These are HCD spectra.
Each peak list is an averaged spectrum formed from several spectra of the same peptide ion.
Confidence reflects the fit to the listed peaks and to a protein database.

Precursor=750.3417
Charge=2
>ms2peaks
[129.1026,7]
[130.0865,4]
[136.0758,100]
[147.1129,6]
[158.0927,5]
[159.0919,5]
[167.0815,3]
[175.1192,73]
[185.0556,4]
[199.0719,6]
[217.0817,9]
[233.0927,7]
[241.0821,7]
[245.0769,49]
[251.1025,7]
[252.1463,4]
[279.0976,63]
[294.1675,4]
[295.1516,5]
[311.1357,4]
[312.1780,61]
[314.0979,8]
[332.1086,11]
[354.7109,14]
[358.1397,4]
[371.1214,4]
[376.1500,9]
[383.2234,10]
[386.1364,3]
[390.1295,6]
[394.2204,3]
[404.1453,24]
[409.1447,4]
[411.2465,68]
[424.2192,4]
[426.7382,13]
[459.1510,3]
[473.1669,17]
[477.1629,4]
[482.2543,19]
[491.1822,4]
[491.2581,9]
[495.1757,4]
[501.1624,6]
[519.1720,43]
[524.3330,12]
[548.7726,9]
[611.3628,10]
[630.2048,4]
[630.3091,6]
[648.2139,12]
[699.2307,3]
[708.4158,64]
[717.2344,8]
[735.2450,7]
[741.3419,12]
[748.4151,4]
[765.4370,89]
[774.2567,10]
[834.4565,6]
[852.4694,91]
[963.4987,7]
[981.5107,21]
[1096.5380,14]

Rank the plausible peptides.
Q(-17.03)EYDESGPSIVHR
Chance of being right: 0.99

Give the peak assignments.
immonium Y 136.0758 | y1-NH3 158.0927 | y1 175.1192 | int ES-H2O 199.0719 | int ES 217.0817 | b2 241.0821 | int DE 245.0769 | int YD-CO 251.1025 | int YD 279.0976 | y2-H2O 294.1675 | y2-NH3 295.1516 | y2 312.1780 | int DES-H2O 314.0979 | int DES 332.1086 | y6++ 354.7109 | a3 376.1500 | y7++ 383.2234 | b3-H2O 386.1364 | y3-NH3 394.2204 | b3 404.1453 | y3 411.2465 | y8++ 426.7382 | y9-H2O++ 482.2543 | a4 491.1822 | y9++ 491.2581 | int YDES 495.1757 | b4-H2O 501.1624 | b4 519.1720 | y4 524.3330 | y10++ 548.7726 | y5 611.3628 | b5-H2O 630.2048 | y11++ 630.3091 | b5 648.2139 | y6 708.4158 | b6-H2O 717.2344 | b6 735.2450 | p-H2O++ 741.3419 | y7-NH3 748.4151 | y7 765.4370 | b7-H2O 774.2567 | y8-H2O 834.4565 | y8 852.4694 | y9-H2O 963.4987 | y9 981.5107 | y10 1096.5380

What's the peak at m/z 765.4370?
m/z 765.4370 is y7: the last 7 residues (GPSIVHR), charge 1+.

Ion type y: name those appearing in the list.
y1, y2, y3, y4, y5, y6, y7, y8, y9, y10 and y11.